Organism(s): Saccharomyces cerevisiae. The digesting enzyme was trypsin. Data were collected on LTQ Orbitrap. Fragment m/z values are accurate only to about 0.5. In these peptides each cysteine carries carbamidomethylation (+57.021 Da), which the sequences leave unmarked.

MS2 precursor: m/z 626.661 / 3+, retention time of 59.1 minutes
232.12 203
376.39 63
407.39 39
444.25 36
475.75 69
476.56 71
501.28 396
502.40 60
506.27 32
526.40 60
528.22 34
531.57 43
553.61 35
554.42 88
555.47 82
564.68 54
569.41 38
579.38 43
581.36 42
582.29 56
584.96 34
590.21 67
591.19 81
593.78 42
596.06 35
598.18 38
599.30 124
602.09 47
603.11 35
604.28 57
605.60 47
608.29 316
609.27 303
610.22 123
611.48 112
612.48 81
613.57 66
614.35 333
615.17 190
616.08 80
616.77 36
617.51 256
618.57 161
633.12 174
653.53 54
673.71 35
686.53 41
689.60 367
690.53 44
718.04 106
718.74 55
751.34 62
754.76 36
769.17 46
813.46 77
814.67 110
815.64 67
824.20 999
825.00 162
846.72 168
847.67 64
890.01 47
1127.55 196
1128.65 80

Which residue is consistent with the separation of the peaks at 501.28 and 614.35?
With a residue mass of 113.08, leucine or isoleucine (L/I) matches the gap of 113.07.

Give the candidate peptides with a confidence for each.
{"VSDCVRPITVHIGPDGR": 0.99}

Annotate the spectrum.
b15(2+) (824.20), y5 (501.28), b12(2+) (689.60), y6 (614.35), y2 (232.12), b10 (1127.55), b11(2+) (633.12), y15(2+) (846.72), b13(2+) (718.04), b10 M+1 (1128.65), y7 (751.34), y5 M+1 (502.40), y16(2+) (890.01), y11(2+) (581.36), y4 (444.25)

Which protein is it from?
GRASP65 homolog protein 1 (GRH1, Q04410), residues 250 to 266.

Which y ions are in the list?
y2, y4, y5, y6, y7, y11, y15 and y16.